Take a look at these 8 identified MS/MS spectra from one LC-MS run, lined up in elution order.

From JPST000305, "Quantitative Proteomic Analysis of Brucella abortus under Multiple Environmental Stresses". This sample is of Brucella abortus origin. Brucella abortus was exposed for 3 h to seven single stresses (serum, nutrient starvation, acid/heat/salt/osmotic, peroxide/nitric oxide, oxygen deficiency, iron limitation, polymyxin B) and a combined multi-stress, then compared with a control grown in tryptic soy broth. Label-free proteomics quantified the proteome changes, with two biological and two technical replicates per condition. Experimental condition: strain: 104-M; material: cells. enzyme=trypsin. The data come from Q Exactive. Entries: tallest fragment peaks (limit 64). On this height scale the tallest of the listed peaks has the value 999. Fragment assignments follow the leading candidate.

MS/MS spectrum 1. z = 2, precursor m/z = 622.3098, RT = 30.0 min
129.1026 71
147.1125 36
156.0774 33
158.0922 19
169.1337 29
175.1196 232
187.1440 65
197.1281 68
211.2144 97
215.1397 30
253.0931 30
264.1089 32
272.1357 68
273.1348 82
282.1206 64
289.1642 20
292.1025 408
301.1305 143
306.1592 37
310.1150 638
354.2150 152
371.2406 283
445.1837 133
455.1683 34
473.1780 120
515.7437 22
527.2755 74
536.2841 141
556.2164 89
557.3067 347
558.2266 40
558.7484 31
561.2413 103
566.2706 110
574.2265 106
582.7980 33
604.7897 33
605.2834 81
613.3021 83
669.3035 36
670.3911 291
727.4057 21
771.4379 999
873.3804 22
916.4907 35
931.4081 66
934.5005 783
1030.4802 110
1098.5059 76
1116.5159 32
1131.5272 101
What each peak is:
y1: 175.1196
y3: 371.2406
y5: 557.3067
y6: 670.3911
y7: 771.4379
y8: 934.5005
y9++: 536.2841
b3: 310.1150
b4: 473.1780
b5: 574.2265
b8: 873.3804
y1-NH3: 158.0922
y3-NH3: 354.2150
y8-H2O: 916.4907
y9-H2O++: 527.2755
b3-H2O: 292.1025
b4-H2O: 455.1683
b5-H2O: 556.2164
b6-H2O: 669.3035
a3: 282.1206
a4: 445.1837
precursor-H2O++: 613.3021
int PV-CO: 169.1337
int TL-CO: 187.1440
int PV: 197.1281
int TL: 215.1397
int DH: 253.0931
int HY-CO: 273.1348
int HY: 301.1305
Candidates:
1. GDHYTLGEPVR | 99%
Modifications: none
Elemental formula: C54H82N16O18
Monoisotopic mass: 1242.5993 Da
Precursor mass error: +4.6 ppm
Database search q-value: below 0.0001

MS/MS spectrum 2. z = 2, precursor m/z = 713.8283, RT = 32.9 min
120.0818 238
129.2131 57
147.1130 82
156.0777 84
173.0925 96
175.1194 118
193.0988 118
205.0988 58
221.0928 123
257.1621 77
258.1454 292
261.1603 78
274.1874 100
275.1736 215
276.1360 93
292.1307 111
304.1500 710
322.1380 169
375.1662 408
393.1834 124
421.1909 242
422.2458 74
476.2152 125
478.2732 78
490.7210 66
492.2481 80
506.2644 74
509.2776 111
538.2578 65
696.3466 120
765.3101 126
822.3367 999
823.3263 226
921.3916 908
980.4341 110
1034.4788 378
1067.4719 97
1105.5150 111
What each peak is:
y1: 175.1194
y4: 476.2152
y7: 765.3101
y8: 822.3367
y9: 921.3916
y10: 1034.4788
y11: 1105.5150
b2: 221.0928
b3: 322.1380
b4: 393.1834
b5: 506.2644
b4-H2O: 375.1662
a2: 193.0988
int TA: 173.0925
Candidates:
1. GYTAIVGSSDGDER | 99%
Modifications: none
Elemental formula: C58H91N17O25
Monoisotopic mass: 1425.6372 Da
Precursor mass error: +3.4 ppm
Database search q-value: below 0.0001

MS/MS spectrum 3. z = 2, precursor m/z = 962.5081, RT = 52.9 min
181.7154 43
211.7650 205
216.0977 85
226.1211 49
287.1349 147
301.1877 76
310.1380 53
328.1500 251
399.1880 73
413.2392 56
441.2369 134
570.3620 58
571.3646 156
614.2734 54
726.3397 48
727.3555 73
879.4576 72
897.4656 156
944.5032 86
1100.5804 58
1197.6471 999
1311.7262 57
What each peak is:
y3: 301.1877
y10: 944.5032
y12: 1100.5804
y13: 1197.6471
b2: 216.0977
b3: 287.1349
b6: 614.2734
b7: 727.3555
int PTE-H2O: 310.1380
int PTE: 328.1500
int APTE: 399.1880
int PTEI: 441.2369
Candidates:
1. TNAPTEIPGVEVSGLSAPGK | 90%
Modifications: none
Elemental formula: C83H138N22O30
Monoisotopic mass: 1922.9949 Da
Precursor mass error: +3.5 ppm
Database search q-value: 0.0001

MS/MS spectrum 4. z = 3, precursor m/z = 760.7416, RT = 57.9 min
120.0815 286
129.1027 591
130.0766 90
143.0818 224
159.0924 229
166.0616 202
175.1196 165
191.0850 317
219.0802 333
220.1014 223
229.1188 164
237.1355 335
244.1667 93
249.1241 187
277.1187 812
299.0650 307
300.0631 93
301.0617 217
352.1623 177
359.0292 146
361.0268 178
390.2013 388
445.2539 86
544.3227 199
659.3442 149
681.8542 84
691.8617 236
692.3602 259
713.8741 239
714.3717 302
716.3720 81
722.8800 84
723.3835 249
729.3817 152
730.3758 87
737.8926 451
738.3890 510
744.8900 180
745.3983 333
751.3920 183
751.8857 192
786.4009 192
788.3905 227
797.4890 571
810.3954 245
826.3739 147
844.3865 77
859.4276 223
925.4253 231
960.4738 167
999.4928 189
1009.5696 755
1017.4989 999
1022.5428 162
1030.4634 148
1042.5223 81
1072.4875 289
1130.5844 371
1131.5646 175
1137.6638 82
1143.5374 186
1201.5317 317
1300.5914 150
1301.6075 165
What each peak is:
y8: 797.4890
y10: 1009.5696
y11: 1137.6638
y18++: 1022.5428
b2: 237.1355
b3: 352.1623
b7: 844.3865
b8: 1030.4634
y1-H2O: 129.1027
b7-H2O: 826.3739
imm(W): 159.0924
Candidates:
1. VHDIDYTWLKPDPALGQAIK | 90%
Modifications: none
Elemental formula: C106H162N26O30
Monoisotopic mass: 2279.1950 Da
Precursor mass error: +3.5 ppm
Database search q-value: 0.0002
Apparently also in the isolation window: FELLGTAEDVGNVR, charge 2, m/z 760.39; its peaks: y1 175.1196, b2 277.1187, b3 390.2013, y4 445.2539, y5 544.3227, y6 659.3442, y7 788.3905, y8 859.4276, y9 960.4738, y10 1017.4989, y11 1130.5844

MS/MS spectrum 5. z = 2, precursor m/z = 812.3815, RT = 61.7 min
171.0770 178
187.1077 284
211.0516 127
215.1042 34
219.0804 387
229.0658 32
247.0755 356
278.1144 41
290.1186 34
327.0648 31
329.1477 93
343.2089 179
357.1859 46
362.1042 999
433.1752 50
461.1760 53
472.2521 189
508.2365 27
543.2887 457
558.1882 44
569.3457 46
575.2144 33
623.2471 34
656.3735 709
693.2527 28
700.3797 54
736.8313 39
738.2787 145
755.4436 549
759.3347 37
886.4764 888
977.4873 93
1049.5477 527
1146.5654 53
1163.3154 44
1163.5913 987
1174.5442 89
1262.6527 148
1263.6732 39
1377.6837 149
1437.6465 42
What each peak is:
y2: 187.1077
y3: 343.2089
y4: 472.2521
y5: 543.2887
y6: 656.3735
y7: 755.4436
y8: 886.4764
y9: 1049.5477
y10: 1163.5913
y11: 1262.6527
y12: 1377.6837
b2: 247.0755
b3: 362.1042
b4: 461.1760
b5: 575.2144
b6: 738.2787
b12: 1437.6465
y10-NH3: 1146.5654
b2-H2O: 229.0658
b5-NH3: 558.1882
b13-NH3++: 759.3347
a2: 219.0804
a4: 433.1752
int DV: 215.1042
int NY: 278.1144
int DVN: 329.1477
int AER: 357.1859
Candidates:
1. DMDVNYMVLAERPA | 99%
Modifications: none
Elemental formula: C69H110N18O23S2
Monoisotopic mass: 1622.7433 Da
Precursor mass error: +3.2 ppm
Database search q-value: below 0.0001

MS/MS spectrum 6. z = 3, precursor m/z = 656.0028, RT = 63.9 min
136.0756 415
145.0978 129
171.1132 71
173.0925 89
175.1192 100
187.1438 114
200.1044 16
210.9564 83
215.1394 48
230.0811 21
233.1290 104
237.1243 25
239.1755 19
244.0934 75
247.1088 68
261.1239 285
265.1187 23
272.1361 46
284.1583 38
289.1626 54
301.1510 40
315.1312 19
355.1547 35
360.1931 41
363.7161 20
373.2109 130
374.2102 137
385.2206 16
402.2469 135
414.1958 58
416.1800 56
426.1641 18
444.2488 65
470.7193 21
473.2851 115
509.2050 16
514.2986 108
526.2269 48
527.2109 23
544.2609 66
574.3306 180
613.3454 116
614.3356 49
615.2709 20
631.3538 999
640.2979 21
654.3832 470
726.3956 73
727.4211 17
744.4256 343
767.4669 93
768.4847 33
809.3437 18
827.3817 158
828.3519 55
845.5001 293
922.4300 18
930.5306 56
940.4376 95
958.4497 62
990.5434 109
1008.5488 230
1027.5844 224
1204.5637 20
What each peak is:
y1: 175.1192
y2: 289.1626
y3: 402.2469
y4: 473.2851
y5: 574.3306
y6: 631.3538
y9: 1008.5488
b2: 173.0925
b3: 301.1510
b4: 416.1800
b7: 615.2709
b10: 958.4497
y2-NH3: 272.1361
y3-NH3: 385.2206
y6-H2O: 613.3454
y7-H2O++: 363.7161
y9-H2O: 990.5434
b6-H2O: 526.2269
b6-NH3: 527.2109
b10-H2O: 940.4376
a2: 145.0978
int TL-CO: 187.1438
int AQ: 200.1044
int TL: 215.1394
int YT-CO: 237.1243
int QD: 244.0934
int YT-H2O: 247.1088
int YT: 265.1187
int AQD: 315.1312
imm(Y): 136.0756
Candidates:
1. TAQDGAAETLYTLGTAINR | 99%
Modifications: none
Elemental formula: C83H136N24O31
Monoisotopic mass: 1964.9803 Da
Precursor mass error: +3.2 ppm
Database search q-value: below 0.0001
Apparently also in the isolation window: IGLPYIPIAPEK, charge 2, m/z 655.89; its peaks: b2 171.1132, y3 373.2109, y4 444.2488, y6 654.3832, y7 767.4669, y8 930.5306, y9 1027.5844

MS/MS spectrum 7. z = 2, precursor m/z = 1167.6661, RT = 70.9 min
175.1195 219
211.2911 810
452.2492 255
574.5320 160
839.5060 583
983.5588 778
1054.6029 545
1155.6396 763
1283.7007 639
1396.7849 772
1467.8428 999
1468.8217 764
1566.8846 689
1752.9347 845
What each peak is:
y1: 175.1195
y7: 839.5060
y9: 983.5588
y10: 1054.6029
y11: 1155.6396
y12: 1283.7007
y13: 1396.7849
y14: 1467.8428
y15: 1566.8846
y17: 1752.9347
b5-NH3: 452.2492
Candidates:
1. LGALNLGEVALQTAGSPNQVLIR | 90%
Modifications: none
Elemental formula: C102H176N30O32
Monoisotopic mass: 2333.3067 Da
Precursor mass error: +4.7 ppm
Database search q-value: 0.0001

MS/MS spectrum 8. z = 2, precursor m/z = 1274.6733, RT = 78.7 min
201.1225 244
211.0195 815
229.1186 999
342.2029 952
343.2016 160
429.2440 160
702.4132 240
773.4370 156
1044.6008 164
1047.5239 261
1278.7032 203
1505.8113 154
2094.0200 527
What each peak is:
y7: 702.4132
y8: 773.4370
y11: 1044.6008
y13: 1278.7032
y16: 1505.8113
y22: 2094.0200
y22++: 1047.5239
b2: 229.1186
b3: 342.2029
y3-NH3: 343.2016
a2: 201.1225
Candidates:
1. DILLPSDGTMGGLYASALATAGLNVK | 90%
Modifications: none
Elemental formula: C112H186N28O37S
Monoisotopic mass: 2547.3254 Da
Precursor mass error: +2.6 ppm
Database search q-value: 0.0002